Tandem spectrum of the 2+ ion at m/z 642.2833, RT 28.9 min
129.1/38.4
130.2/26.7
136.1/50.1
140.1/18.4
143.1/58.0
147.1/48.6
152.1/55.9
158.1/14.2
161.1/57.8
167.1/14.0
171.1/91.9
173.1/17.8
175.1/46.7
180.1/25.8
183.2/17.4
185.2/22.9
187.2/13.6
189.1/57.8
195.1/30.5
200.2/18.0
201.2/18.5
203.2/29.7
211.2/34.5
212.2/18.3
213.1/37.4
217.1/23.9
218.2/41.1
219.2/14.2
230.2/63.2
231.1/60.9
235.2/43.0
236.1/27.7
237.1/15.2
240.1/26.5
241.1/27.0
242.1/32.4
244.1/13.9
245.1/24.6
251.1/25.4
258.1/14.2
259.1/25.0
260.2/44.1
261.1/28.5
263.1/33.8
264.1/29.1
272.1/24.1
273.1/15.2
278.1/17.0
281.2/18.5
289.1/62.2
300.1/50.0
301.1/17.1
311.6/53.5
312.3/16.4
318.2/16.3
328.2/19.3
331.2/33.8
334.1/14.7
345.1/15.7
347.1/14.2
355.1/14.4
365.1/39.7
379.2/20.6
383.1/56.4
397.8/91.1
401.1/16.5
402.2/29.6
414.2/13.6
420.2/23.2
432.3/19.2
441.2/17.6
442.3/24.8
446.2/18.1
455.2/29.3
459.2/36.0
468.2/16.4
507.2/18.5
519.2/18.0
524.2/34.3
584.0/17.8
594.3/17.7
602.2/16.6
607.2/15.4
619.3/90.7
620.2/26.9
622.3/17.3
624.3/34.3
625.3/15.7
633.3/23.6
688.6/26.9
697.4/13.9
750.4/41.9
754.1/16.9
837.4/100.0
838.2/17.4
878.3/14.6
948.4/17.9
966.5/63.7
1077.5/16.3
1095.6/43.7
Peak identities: 147.1 y1 +K | 218.2 y2 +A | 331.2 y3 +L | 459.2 y4 +Q | 619.3 y5 +C[Carbamidomethyl] | 750.4 y6 +M | 837.4 y7 +S | 966.5 y8 +E | 1095.6 y9 +E | 189.1 b2 +ST | 318.2 b3 +E | 129.1 y1-H2O | 442.3 y4-NH3 | 948.4 y8-H2O | 1077.5 y9-H2O | 171.1 b2-H2O | 300.1 b3-H2O | 161.1 a2 | 633.3 precursor-H2O²⁺ | 620.2 y5 M+1 | 838.2 y7 M+1
Proposed sequence: STEESMC[Carbamidomethyl]QLAK [0.99]
Elemental formula: C50H86N14O21S2 | Error: -1.0 ppm | Explained intensity: 31% | Bonds covered: 9 of 10 | Source protein: Huntingtin-interacting protein 1 (HIP1, O00291) | Measured neutral mass: 1282.552 Da

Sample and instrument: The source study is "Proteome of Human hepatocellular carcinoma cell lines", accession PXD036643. This sample is of Homo sapiens origin. The sample: run type: fraction series; strain: HCCLM3; material: cultured cells; health: hepatocellular carcinoma; medium: DMEM with 10% fetal bovine serum; extract: whole-cell lysate tryptic peptides, high-pH reversed-phase fractionated; fraction: 1. Cleaved with trypsin. Setup: Q Exactive HF, HCD. Expect fragment mass errors of up to 0.5 m/z.